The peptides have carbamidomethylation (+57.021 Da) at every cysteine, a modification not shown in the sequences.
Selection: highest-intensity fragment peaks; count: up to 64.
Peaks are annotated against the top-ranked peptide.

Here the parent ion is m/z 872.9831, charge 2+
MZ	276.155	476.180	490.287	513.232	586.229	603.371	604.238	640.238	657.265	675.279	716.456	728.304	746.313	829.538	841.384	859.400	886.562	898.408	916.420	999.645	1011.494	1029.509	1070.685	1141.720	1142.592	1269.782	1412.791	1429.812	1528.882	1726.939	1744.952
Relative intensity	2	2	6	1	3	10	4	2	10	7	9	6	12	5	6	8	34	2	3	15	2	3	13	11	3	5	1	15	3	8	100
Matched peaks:
- y2, 276.155
- b4, 476.180
- y3, 490.287
- b5-H2O, 586.229
- y4, 603.371
- b5, 604.238
- b6-H2O, 657.265
- b6, 675.279
- y5, 716.456
- b7-H2O, 728.304
- b7, 746.313
- y6, 829.538
- b8-H2O, 841.384
- b8, 859.400
- y7, 886.562
- b9-H2O, 898.408
- b9, 916.420
- y8, 999.645
- b10-H2O, 1011.494
- b10, 1029.509
- y9, 1070.685
- y10, 1141.720
- b11, 1142.592
- y11, 1269.782
- y12-NH3, 1412.791
- y12, 1429.812
- y13, 1528.882
- prec, 1744.952
Interpretation: ESVCQAALGLILK(hib)EK (0.90)
Modifications: hydroxyisobutyrylation on K13 | Elemental formula: C76H133N19O25S | Monoisotopic mass: 1743.9441 Da | Error: +4.3 ppm | Explained intensity: 96% | Bond coverage: 12 of 14 | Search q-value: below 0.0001 | From protein: Methylcrotonoyl-CoA carboxylase subunit alpha, mitochondrial (Mccc1, Q99MR8) | Position in protein: 502-516

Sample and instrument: The sample was prepared from Mus musculus. Experimental condition: material: kidney. Protein cleavage by trypsin. Instrument = timsTOF Pro. The peak lists were processed by MaxQuant, which moves fragments of known charge to their 1+ m/z.